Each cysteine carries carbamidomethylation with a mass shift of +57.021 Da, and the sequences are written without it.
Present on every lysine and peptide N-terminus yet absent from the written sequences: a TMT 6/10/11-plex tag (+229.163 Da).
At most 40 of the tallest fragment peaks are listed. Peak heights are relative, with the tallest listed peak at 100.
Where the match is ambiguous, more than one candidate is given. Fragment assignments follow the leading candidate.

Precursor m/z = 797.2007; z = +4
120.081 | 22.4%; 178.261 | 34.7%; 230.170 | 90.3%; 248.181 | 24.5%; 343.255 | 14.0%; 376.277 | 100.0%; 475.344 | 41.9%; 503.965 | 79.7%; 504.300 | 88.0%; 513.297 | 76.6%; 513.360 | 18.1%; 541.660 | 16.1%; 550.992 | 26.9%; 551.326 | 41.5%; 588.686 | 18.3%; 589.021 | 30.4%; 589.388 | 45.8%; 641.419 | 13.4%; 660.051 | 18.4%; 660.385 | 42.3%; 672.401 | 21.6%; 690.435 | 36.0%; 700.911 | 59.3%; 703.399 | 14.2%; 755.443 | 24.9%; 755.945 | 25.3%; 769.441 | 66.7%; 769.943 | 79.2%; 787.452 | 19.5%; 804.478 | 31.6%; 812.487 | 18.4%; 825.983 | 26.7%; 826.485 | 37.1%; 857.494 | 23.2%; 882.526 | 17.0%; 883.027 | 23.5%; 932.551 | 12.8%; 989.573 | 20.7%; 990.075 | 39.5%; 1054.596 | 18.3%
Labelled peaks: y1+ (376.277); intact tag (230.170); b10++ 13C (769.943); b10+++ (513.297); b10++ (769.441); b9++ (700.911); y3+ (589.388); b14+++ 13C (660.385); y2+ (475.344); b11+++ 13C (551.326); b14++ 13C (990.075); b11++ 13C (826.485); y4+ (690.435); y5+ (804.478); b12+++ 13C (589.021); b11+++ (550.992); b11++ (825.983); b12++ 13C (883.027); b6+ (857.494); imm. F (120.081); b8++ (672.401); b14++ (989.573); y5-NH3+ (787.452); b14+++ (660.051); b12+++ (588.686); b3+ (513.360); b12++ (882.526); b1+ (343.255); b4+ (641.419)
Ranking: {"LGIQTDEKGHIIVDEFQNTNVK": 0.99}
Precursor mass error: +1.1 ppm
Matched intensity: 76%
Source protein: Glutathione reductase (Gsr, A0A3L7IJ87)
Position in protein: 323-344
Neutral mass: 3184.774 Da
Order not fixed by the main ion series: G2-I3, T5-D6, E7-K8, V13-D14, E15-Q17

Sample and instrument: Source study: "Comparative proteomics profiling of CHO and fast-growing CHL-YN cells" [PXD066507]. Species of origin: Cricetulus griseus. Experimental condition: tmt channels: CHO-K1-IgG cells, CHL-YN-IgG cells, lung tissue (triplicates); fraction: 12. enzyme=trypsin. Fragmentation was carried out by HCD, with Orbitrap Fusion Lumos as the instrument.